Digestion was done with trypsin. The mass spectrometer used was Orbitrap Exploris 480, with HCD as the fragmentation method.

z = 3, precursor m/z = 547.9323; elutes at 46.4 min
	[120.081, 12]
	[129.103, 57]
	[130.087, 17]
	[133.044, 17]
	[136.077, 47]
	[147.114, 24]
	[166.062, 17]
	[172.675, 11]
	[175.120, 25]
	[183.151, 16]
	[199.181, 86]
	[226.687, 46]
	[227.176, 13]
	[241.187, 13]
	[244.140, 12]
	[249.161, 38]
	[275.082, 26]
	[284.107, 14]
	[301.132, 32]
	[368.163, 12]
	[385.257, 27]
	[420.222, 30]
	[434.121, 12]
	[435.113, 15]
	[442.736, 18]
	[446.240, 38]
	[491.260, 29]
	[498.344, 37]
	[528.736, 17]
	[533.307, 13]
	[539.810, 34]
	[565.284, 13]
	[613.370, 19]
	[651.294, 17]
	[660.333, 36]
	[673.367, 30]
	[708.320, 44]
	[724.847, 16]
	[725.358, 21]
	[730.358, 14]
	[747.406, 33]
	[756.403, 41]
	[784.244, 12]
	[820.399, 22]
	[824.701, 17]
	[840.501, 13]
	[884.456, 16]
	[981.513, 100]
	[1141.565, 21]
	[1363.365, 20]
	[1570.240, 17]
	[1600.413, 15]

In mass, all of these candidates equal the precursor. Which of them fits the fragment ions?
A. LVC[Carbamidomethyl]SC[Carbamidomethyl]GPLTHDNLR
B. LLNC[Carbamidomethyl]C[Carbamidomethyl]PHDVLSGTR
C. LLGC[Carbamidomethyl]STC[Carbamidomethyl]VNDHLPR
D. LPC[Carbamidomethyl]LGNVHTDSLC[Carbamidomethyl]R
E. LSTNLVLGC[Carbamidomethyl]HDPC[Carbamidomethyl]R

Selected: B, LLNC[Carbamidomethyl]C[Carbamidomethyl]PHDVLSGTR.

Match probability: 0.99
Annotation: 133.044 immonium C(cam) | 175.120 y(1)+ | 199.181 a(2)+ | 227.176 b(2)+ | 420.222 y(4)+ | 435.113 NC[Carbamidomethyl]C[Carbamidomethyl] internal | 442.736 y(8)++ | 491.260 y(9)++ | 533.307 y(5)+ | 651.294 y(11)++ | 708.320 y(12)++ | 747.406 y(7)+ | 884.456 y(8)+ | 981.513 y(9)+